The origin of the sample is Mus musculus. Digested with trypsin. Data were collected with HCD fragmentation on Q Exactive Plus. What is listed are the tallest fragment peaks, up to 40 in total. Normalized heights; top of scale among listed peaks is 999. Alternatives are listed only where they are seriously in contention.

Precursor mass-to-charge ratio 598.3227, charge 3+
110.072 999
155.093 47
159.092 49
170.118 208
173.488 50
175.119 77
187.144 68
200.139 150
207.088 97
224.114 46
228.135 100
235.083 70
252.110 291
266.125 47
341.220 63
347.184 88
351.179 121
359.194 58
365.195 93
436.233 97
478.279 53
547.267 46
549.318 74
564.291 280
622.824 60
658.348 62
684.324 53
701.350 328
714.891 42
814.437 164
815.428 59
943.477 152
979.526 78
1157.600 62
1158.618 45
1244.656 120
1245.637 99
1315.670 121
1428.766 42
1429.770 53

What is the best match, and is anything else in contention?
1. HNLLASK(hib)EIHQFNR	good

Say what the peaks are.
110.072 -> immonium H, 175.119 -> y_1, 200.139 -> internal NL-CO, 224.114 -> a_2, 228.135 -> internal NL, 235.083 -> b_2-NH3, 252.110 -> b_2, 266.125 -> internal HQ, 341.220 -> internal NLL, 347.184 -> b_3-H2O, 351.179 -> y_5^2, 365.195 -> b_3, 436.233 -> y_3, 478.279 -> b_4, 547.267 -> y_4-NH3, 549.318 -> b_5, 564.291 -> y_4, 622.824 -> y_9^2, 658.348 -> y_10^2, 684.324 -> y_5-NH3, 701.350 -> y_5, 714.891 -> y_11^2, 814.437 -> y_6, 943.477 -> y_7, 979.526 -> b_8, 1157.600 -> y_8, 1244.656 -> y_9, 1315.670 -> y_10, 1428.766 -> y_11, 1429.770 -> y_11 iso1

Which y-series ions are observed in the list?
y1, y3, y4, y5, y6, y7, y8, y9, y10 and y11.

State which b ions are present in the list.
b2, b3, b4, b5 and b8.